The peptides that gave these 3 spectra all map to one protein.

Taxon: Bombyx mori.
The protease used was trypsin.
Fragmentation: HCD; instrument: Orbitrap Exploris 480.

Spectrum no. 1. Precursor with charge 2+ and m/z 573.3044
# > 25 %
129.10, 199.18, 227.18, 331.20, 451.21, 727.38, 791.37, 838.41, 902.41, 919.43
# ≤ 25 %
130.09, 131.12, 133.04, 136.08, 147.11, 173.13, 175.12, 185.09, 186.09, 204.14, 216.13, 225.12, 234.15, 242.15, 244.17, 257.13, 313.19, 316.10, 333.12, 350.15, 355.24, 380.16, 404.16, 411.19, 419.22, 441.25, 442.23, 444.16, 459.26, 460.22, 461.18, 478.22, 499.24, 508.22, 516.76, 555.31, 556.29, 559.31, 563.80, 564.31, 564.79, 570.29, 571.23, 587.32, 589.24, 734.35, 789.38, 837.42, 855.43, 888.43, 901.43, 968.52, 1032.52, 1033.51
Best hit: ILQGM(+15.99)QQPSK (near certain, 99%)
Assignments:
147.11,y1
234.15,y2
331.20,y3
459.26,y4
587.32,y5
734.35,y6
791.37,y7
919.43,y8
460.22,y8++
1032.52,y9
516.76,y9++
227.18,b2
355.24,b3
129.10,y1-H2O
130.09,y1-NH3
216.13,y2-H2O
313.19,y3-H2O
441.25,y4-H2O
442.23,y4-NH3
570.29,y5-NH3
727.38,y7-CH4SO
855.43,y8-CH4SO
902.41,y8-NH3
451.21,y8-H2O++
968.52,y9-CH4SO
199.18,a2
564.79,prec-NH3++
185.09,int. PS
186.09,int. QG
242.15,int. LQ
257.13,int. QQ
333.12,int. QGM(+15.99)
404.16,int. M(+15.99)QQ
461.18,int. QGM(+15.99)Q

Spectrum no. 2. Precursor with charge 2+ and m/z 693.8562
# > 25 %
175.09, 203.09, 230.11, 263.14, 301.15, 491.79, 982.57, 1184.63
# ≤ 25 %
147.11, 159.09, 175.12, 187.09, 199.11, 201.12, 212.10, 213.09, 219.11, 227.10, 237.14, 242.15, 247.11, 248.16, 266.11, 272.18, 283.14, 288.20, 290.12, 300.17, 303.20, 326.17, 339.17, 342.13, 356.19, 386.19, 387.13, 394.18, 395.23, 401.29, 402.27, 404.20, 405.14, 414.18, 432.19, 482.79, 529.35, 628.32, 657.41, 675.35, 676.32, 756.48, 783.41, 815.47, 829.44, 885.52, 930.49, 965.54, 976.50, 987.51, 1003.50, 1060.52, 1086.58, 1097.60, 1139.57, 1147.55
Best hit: AMSDPEVQQILR (near certain, 99%)
Assignments:
175.12,y1
288.20,y2
401.29,y3
529.35,y4
657.41,y5
756.48,y6
885.52,y7
982.57,y8
491.79,y8++
1097.60,y9
1184.63,y10
203.09,b2
290.12,b3
405.14,b4
965.54,y8-NH3
482.79,y8-H2O++
387.13,b4-H2O
175.09,a2
199.11,int. PE-CO
213.09,int. DP
227.10,int. PE
242.15,int. QI
326.17,int. PEV
342.13,int. DPE
356.19,int. VQQ

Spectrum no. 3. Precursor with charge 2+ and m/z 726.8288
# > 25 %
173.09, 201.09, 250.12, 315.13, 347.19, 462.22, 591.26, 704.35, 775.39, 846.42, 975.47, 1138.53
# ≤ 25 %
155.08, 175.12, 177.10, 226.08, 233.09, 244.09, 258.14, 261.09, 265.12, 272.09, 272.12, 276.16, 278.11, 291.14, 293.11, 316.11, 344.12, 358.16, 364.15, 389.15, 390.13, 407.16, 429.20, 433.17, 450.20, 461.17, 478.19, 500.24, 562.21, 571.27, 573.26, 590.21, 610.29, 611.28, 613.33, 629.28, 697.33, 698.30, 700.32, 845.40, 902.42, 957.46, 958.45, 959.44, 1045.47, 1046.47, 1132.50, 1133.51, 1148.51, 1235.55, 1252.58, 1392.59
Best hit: AENYEAALEDAEK (near certain, 99%)
Assignments:
276.16,y2
347.19,y3
462.22,y4
591.26,y5
704.35,y6
775.39,y7
846.42,y8
975.47,y9
1138.53,y10
1252.58,y11
201.09,b2
315.13,b3
478.19,b4
258.14,y2-H2O
573.26,y5-H2O
957.46,y9-H2O
958.45,y9-NH3
1235.55,y11-NH3
461.17,b4-NH3
590.21,b5-NH3
173.09,a2
450.20,a4
226.08,int. EN-H2O
244.09,int. EN
250.12,int. NY-CO
265.12,int. YE-CO
272.12,int. EAA
278.11,int. NY
293.11,int. YE
358.16,int. LED
364.15,int. YEA
389.15,int. ENY-H2O
407.16,int. ENY
429.20,int. ALED
959.44,y9-NH3 iso1

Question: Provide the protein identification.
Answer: Stress-induced-phosphoprotein 1 (HOP, Q5CCL7).

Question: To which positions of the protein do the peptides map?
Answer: AENYEAALEDAEK (51-63), ILQGMQQPSK (438-447), AMSDPEVQQILR (487-498).

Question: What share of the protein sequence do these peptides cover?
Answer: That is 35 of 541 residues, so 6%.